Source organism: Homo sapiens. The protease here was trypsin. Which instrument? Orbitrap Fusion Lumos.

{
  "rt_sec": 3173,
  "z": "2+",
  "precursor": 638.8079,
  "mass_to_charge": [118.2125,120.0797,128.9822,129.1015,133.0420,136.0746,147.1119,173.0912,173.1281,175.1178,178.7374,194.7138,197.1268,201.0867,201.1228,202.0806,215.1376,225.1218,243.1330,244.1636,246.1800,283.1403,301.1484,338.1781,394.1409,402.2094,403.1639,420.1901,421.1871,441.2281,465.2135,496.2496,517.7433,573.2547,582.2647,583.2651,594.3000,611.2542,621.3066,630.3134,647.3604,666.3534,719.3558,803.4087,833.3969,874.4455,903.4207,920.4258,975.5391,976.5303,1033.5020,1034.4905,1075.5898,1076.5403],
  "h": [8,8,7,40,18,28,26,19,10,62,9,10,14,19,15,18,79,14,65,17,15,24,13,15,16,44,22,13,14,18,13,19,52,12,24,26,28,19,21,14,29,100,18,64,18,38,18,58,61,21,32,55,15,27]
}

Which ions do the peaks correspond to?
666.3534 y6 | 215.1376 a2 | 243.1330 b2 | 803.4087 y7 | 175.1178 y1 | 517.7433 y9^2+ | 402.2094 y7^2+ | 874.4455 y8 | 136.0746 immonium Y | 583.2651 a5 | 582.2647 y10^2+ | 403.1639 b3 | 496.2496 y4 | 611.2542 b5 | 133.0420 immonium C(cam) | 225.1218 b2-H2O | 573.2547 y10-H2O^2+

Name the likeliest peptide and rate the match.
IEC[+57.0215]AHGIGYTR
Probability: 0.99

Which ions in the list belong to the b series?
b2, b3 and b5.

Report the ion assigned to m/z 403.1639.
The signal at m/z 403.1639 is annotated b3: the first 3 residues (IEC), charge 1+.

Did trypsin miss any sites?
No.

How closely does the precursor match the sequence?
Compared with the calculated m/z (638.8088), the error amounts to -1.4 ppm.